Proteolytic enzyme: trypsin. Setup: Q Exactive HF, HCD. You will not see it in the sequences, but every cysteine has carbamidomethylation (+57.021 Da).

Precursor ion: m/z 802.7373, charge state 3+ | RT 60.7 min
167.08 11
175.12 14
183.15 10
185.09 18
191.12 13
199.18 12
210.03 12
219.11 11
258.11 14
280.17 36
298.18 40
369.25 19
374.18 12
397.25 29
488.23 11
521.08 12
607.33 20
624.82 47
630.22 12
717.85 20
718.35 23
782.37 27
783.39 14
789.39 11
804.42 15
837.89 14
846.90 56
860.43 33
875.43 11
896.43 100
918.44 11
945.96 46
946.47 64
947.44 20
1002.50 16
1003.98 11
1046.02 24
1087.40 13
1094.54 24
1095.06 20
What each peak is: y1 175.12, y4 607.33, y10++ 624.82, y12++ 717.85, y13++ 782.37, y14++ 846.90, y15++ 896.43, y16++ 945.96, y17++ 1002.50, y18++ 1046.02, y19++ 1094.54, b2 219.11, y7-NH3 875.43, y14-H2O++ 837.89, a2 191.12, internal-PS-H2O 167.08, internal-PS 185.09, internal-PSL-H2O 280.17, internal-PSL 298.18, internal-PSLV 397.25, y12++ iso1 718.35, y16++ iso1 946.47
Likeliest peptide: FAPSLVVEEADINEGLDRFER
Certainty: 0.99
Mods: none
Chemical formula: C106H164N28O36
Theoretical neutral mass: 2405.1863 Da
Mass error: +1.6 ppm
Intensity explained: 72%
Residues the ladder does not order: F1-A2, A10-D11, I12-D17, R18-E20